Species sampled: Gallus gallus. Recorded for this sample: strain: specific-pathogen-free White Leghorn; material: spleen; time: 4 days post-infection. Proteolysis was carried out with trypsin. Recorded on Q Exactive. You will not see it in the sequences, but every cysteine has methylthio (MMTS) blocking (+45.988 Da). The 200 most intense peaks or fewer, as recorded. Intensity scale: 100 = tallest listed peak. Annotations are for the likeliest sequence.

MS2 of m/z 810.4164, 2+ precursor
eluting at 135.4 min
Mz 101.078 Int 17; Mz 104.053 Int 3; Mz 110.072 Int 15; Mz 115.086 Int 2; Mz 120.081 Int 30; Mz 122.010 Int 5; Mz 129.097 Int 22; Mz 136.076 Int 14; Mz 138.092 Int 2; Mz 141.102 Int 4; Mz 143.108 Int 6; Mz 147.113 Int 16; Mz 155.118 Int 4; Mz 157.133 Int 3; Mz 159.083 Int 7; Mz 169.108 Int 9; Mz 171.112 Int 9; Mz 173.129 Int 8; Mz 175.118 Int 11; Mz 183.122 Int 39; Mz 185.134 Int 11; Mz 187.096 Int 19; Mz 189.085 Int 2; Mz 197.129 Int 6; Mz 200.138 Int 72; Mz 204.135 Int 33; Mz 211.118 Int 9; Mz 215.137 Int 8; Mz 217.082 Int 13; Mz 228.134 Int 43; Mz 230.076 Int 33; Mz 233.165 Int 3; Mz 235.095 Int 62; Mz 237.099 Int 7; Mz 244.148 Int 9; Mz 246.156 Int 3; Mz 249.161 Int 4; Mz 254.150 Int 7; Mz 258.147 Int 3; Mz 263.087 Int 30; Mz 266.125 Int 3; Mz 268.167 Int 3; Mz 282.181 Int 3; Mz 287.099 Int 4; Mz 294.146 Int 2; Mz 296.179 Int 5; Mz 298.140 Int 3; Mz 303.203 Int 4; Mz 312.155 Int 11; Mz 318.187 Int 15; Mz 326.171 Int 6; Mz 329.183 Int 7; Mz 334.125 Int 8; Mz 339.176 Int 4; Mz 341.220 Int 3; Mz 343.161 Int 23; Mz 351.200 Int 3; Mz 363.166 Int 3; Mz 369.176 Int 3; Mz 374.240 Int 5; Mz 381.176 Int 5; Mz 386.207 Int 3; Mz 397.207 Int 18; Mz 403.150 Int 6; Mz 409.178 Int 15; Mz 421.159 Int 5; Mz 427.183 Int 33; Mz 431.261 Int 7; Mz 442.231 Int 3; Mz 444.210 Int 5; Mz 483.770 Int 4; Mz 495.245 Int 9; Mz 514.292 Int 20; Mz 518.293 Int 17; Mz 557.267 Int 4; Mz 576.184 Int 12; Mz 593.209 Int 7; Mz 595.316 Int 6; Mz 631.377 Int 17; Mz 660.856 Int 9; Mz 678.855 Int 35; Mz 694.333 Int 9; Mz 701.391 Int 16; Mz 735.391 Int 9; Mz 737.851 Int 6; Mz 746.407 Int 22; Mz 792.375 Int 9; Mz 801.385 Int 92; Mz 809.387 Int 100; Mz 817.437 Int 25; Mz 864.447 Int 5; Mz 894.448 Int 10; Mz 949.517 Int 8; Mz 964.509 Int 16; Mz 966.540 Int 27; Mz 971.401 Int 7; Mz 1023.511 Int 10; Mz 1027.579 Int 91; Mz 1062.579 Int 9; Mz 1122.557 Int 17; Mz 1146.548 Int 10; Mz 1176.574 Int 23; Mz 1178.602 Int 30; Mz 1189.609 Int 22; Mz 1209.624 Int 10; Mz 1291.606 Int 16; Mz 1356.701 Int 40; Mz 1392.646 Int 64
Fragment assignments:
Y immonium: 136.076
y1: 147.113
y2: 204.135
b2: 230.076
y3: 303.203
b3: 343.161
y4: 374.240
b4: 442.231
y9: 964.509
y11: 1178.602
Candidates, best first:
#1 DNLVDVANEYLAVGK (0.90)
Elemental formula: C71H114N18O25
Share of listed intensity explained: 11%
Cleavages seen: 8 of 14
Observed mass: 1618.818 Da
Order not shown by the fragments: D1-N2, D5-V6, A7-L11
Probable co-eluting peptide: QVTDCPLADLSNIGK [z=2] - b2 228.134, b3 329.183, y4 431.261, b4 444.210, y5 518.293, b5 593.209, y6 631.377, y7 746.407, y8 817.437, y10 1027.579, y11 1176.574, y12 1291.606, y13 1392.646